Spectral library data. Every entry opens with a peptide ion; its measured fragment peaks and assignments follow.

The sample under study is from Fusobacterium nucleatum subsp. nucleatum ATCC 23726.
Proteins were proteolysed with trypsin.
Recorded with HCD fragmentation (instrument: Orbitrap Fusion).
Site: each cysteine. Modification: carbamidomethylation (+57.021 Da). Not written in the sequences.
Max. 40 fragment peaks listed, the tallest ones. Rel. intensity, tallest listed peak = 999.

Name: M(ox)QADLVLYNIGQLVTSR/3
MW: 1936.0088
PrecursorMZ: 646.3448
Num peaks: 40
165.067 31
173.451 65
175.117 62 y1
186.086 47
200.138 59
249.158 40
262.150 42 y2
276.100 79 b2
278.112 145 int YN
299.170 75 int IGQ
300.160 30
346.174 65 y3-NH3
347.139 49 b3
363.198 164 y3
391.198 56 int LYN
462.159 71 b4
462.269 196 y4
510.257 32
547.257 46
575.348 146 y5
610.320 47 b6-CH4SO
656.312 37 b6-H2O
657.297 38 b6-NH3
674.321 275 b6
686.387 30 y6-NH3
703.413 147 y6
723.406 42 b7-CH4SO
742.404 33
743.406 79 y7-NH3
759.410 32 a7
760.434 999 y7
770.397 55
787.406 234 b7
873.519 180 y8
950.474 38 b8
970.549 38 y9-NH3
987.566 202 y9
1064.508 36 b9
1133.605 40 y10-NH3
1150.635 59 y10
Posterior probability: 0.99

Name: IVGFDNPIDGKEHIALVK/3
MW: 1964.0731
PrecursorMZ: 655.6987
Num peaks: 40
173.129 162
173.437 89
177.102 147 int GF-CO
183.150 96
185.165 999 a2
205.098 104 int GF
213.160 267 b2
230.078 62 int DN
246.182 145 y2
270.182 70 b3
320.126 129 int GFD
326.173 96 int PID
359.268 88 y3
389.149 67
430.306 164 y4
434.172 80 int GFDN
660.392 316 y12^2
680.434 77
697.846 92
717.412 126 y13^2
733.413 106
749.429 65
754.387 73
774.929 69 y14^2
809.493 100 y7
832.482 58
848.491 95
864.464 71
876.974 331 y16^2
926.504 78 y17^2
961.517 63
963.528 97
994.612 227 y9
1074.591 89
1109.639 224 y10
1110.620 227
1111.609 95
1173.663 91
1222.721 80 y11
1319.777 203 y12
Posterior probability: 0.99

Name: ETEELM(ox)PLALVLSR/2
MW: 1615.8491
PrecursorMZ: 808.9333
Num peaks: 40
175.119 55 y1
180.102 34
195.076 40
211.144 34 int PL
213.087 87 b2-H2O
231.097 51 b2
241.082 68 int EE-H2O
259.092 113 int EE
262.151 41 y2
278.113 47
324.120 57
342.130 114 b3-H2O
354.167 43
360.139 68 b3
372.171 62
375.236 68 y3
395.266 38 int PLAL
439.260 34
453.163 46
456.294 60 y4-H2O
471.174 127 b4-H2O
474.304 56 y4
489.183 60 b4
584.257 58 b5-H2O
587.388 76 y5
640.341 36
658.426 96 y6
709.436 42
767.929 39
771.510 36 y7
776.933 55 prec-CH4SO^2
850.524 35
868.563 999 y8
951.600 239 y9-CH4SO
957.539 72
1015.598 133 y9
1064.682 122 y10-CH4SO
1070.623 34
1128.680 41 y10
1193.725 49 y11-CH4SO
Posterior probability: 0.99

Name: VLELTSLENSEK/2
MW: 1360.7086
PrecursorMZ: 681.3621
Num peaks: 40
120.081 164
129.102 502 y1-H2O
130.086 125 y1-NH3
136.075 280
146.096 100
147.112 219 y1
171.149 92
173.128 390 int SL-CO
173.455 291
185.165 999 a2
186.087 184
197.128 114 int LT-H2O
201.124 292 int SL
213.160 831 b2
215.139 339 int LT
227.139 117
243.134 427 int LE
258.149 111 y2-H2O
259.182 143
263.139 549
293.117 94
314.210 86 a3
342.204 365 b3
358.161 102
363.188 164 y3
460.209 91 y4-NH3
477.231 225 y4
478.227 134
606.277 244 y5
719.361 142 y6
720.353 103
742.342 174
806.379 489
907.440 473 y8
1020.524 287 y9
1098.574 104
1099.611 147
1131.547 91 y10-H2O
1149.566 295 y10
1151.550 87
Posterior probability: 0.99